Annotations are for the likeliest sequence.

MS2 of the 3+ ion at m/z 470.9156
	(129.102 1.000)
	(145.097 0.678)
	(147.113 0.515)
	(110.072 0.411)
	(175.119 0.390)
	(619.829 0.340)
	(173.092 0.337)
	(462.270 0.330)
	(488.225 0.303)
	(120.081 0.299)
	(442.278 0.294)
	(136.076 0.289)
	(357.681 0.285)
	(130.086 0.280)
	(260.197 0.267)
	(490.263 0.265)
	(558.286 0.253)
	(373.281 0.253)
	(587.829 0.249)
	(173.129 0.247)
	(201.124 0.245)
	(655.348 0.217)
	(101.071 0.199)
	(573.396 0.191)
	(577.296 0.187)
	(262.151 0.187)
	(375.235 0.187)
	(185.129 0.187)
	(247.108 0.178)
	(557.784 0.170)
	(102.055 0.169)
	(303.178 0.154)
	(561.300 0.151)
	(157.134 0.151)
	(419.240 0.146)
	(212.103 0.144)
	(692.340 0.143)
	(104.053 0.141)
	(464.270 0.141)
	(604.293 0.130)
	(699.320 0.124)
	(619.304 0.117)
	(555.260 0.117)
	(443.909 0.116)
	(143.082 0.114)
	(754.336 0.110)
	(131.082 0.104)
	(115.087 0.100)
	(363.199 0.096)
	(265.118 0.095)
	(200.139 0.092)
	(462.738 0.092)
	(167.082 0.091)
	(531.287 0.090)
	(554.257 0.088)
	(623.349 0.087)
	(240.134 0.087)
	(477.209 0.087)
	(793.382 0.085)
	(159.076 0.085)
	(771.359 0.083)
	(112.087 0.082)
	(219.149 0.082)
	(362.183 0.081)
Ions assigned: 147.113 [y1 +K], 260.197 [y2 +L], 373.281 [y3 +L], 573.396 [y5 +TV], 619.829 [y10^2+], 655.348 [y11^2+ +A], 173.092 [b2 +TA], 129.102 [y1-H2O], 130.086 [y1-NH3], 587.829 [y10-CH4SO^2+], 623.349 [y11-CH4SO^2+], 145.097 [a2], 102.055 [imm. E], 104.053 [imm. M]
Best match: TAKEM(ox)NM(ox)TVLLK - near certain
Mods: oxidation on M5 and oxidation on M7
Formula: C59H107N15O20S2
Theoretical neutral mass: 1409.7258 Da
Precursor error: -0.6 ppm
Matched intensity: 36%
Cleavages seen: 6 of 11
Source protein: Centrosome-associated zinc finger protein Cp190 (Cp190, Q24478)
Residues: 106-117
Neutral mass: 1409.725 Da
Residues whose order the peaks leave open: K3-M7, T8-V9

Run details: The sample comes from Drosophila melanogaster. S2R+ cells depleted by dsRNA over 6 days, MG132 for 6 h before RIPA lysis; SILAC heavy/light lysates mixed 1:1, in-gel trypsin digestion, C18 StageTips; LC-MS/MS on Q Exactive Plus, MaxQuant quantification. Experimental condition: strain: S2R+; material: cells; genotype: control knockdown (lacZ dsRNA). The protease here was trypsin. Run on Q Exactive Plus, fragmented with HCD.